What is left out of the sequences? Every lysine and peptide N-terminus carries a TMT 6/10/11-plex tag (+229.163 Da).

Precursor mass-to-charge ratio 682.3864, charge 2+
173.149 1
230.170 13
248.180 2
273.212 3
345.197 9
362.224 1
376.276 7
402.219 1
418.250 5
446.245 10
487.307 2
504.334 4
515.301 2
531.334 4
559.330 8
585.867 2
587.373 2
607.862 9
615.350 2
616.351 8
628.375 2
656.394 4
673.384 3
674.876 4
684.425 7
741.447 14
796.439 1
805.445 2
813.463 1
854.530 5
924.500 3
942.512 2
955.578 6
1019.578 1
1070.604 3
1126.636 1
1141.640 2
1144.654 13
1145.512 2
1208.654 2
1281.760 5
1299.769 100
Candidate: DTLGPM[+15.9949]QK - 99%
PTMs: oxidation on M6; Elemental formula: C53[13C]8H104N12[15N]2O18S; Backbone bonds with an ion: 6 of 7; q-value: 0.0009; Protein: Eukaryotic translation initiation factor 3 subunit G (EIF3G, A0A8C0TEQ5); Neutral mass: 1362.758 Da
Ions assigned: 376.276: y1, 504.334: y2, 805.445: y5, 1019.578: y7, 345.197: b1, 446.245: b2, 559.330: b3, 616.351: b4, 487.307: y2-NH3, 587.373: y3-CH4SO, 684.425: y4-CH4SO, 741.447: y5-CH4SO, 854.530: y6-CH4SO, 955.578: y7-CH4SO, 796.439: b6-CH4SO, 924.500: b7-CH4SO, 418.250: a2, 531.334: a3, 673.384: precursor-H2O²⁺, 230.170: cleaved tag

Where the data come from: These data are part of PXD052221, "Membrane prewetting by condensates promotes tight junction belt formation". Sample from Canis lupus familiaris. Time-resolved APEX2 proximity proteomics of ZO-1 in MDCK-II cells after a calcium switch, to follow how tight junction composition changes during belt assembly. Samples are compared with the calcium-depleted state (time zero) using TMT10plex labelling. Conditions of this sample: strain: MDCK-II. Proteins were digested with trypsin. Data acquired on Orbitrap Fusion Lumos.